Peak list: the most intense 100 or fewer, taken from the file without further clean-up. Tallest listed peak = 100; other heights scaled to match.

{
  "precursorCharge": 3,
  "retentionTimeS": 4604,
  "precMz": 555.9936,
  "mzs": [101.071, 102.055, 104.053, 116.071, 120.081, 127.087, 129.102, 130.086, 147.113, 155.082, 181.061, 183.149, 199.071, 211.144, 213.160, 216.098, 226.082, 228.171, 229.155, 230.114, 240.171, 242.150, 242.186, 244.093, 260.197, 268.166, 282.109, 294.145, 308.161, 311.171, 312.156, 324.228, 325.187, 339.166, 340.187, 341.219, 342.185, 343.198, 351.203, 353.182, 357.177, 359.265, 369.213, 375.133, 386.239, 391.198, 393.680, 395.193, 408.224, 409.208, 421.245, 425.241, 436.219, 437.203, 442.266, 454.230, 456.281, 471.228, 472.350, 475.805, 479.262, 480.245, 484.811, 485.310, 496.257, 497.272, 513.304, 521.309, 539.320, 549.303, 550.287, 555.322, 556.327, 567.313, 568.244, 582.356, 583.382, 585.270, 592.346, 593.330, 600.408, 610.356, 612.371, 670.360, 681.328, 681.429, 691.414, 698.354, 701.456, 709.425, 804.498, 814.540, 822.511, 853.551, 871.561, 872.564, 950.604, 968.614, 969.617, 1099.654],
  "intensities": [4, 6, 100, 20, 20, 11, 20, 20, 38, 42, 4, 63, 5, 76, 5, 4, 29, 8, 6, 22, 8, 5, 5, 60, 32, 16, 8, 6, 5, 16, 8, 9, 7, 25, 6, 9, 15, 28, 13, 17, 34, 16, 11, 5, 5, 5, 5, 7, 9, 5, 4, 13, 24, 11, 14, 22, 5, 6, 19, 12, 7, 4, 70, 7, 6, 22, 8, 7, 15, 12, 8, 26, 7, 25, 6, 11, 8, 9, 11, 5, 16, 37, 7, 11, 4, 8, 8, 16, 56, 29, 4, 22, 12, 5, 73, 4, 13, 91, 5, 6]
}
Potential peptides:
1. ENLPLMPGLTQLVLK | confident, 99%
Formula: C76H132N18O21S
Calculated mass: 1664.9535 Da
Precursor mass error: +3.3 ppm
Matched intensity: 78%
Cleavages seen: 13 of 14
Neutral mass: 1664.959 Da
Order not fixed by the main ion series: E1-N2
Peak annotations: Imm-M at 104.053; y9+ at 968.614; internal-LP at 211.144; y8+ at 871.561; y9++ at 484.811; internal-LP-CO at 183.149; b2+ at 244.093; y6+ at 701.456; internal-PG at 155.082; y1+ at 147.113; internal-PGLTQL at 610.356; b3+ at 357.177; y2+ at 260.197; b2-H2O+ at 226.082; internal-LTQ at 343.198; b5+ at 567.313; b3-H2O+ at 339.166; b4-H2O+ at 436.219; b4+ at 454.230; y7+ at 814.540; internal-PGLTQ at 497.272; internal-TQ at 230.114; y1-NH3+ at 130.086; y1-H2O+ at 129.102; y4+ at 472.350; y3+ at 359.265; internal-PGL at 268.166; b6+ at 698.354; y5+ at 600.408; internal-PLM at 342.185; a5+ at 539.320; internal-TQLV at 442.266; y9-H2O+ at 950.604; b5-H2O+ at 549.303; y9-H2O++ at 475.805; a6+ at 670.360; internal-PGLT at 369.213; internal-PG-CO at 127.087; b4-NH3+ at 437.203; internal-QLV at 341.219; internal-LPL at 324.228; y5-NH3+ at 583.382; b5-NH3+ at 550.287; internal-NLP at 325.187; y9++ M+1 at 485.310; a1+ at 102.055; internal-PLMPG at 496.257; y10+ at 1099.654; y8-H2O+ at 853.551; internal-LV at 213.160; internal-LTQL at 456.281; internal-QL at 242.150; y2-H2O+ at 242.186; y9+ M+1 at 969.617; Imm-Q at 101.071; a2+ at 216.098; y8+ M+1 at 872.564; b6-NH3+ at 681.328

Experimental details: The digestion used trypsin. Which fragmentation method? HCD.